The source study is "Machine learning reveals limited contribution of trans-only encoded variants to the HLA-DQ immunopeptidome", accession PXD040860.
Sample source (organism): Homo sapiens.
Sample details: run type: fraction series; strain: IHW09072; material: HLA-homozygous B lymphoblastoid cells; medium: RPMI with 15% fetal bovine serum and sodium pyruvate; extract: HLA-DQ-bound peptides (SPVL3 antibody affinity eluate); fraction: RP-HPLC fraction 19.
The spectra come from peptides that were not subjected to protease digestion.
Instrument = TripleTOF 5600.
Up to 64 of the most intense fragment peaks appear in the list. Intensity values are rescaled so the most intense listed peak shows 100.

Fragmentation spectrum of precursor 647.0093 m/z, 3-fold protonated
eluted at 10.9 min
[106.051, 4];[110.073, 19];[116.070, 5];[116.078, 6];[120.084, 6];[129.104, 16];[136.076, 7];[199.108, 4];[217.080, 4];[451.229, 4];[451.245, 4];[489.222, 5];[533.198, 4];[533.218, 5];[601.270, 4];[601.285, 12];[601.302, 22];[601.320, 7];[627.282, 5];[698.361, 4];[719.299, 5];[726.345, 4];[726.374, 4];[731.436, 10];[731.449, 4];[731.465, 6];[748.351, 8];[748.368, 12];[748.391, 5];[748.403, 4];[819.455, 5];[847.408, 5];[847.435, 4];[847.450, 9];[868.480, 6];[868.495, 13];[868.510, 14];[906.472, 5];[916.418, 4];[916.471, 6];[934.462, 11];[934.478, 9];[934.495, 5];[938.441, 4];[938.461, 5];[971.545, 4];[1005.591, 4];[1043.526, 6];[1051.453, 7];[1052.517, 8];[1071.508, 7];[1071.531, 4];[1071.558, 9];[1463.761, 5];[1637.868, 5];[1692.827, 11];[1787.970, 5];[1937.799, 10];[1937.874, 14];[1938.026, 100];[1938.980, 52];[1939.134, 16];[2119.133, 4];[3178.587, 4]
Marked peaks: y6 = 731.436, y7 = 868.495, y8 = 1005.591, b5 = 601.302, b6 = 748.368, b7 = 847.435, b8 = 934.462, b9 = 1071.531, b12 = 1463.761, b8-18 = 916.471, b15-18 = 1787.970, a8 = 906.472, a9 = 1043.526, immonium H = 110.073, immonium F = 120.084
Proposed sequence: SRELDFVSHHVRTKLD
ID confidence: 99%
Elemental formula: C84H135N27O26
Explained intensity: 23%
Bonds covered: 7 of 15
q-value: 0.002
Protein: Nucleobindin-1 (NUCB1, Q02818)
Location: 86-101
Organism: Homo sapiens
Measured neutral mass: 1938.006 Da
Order not shown by the fragments: S1-D5, V11-R12, T13-D16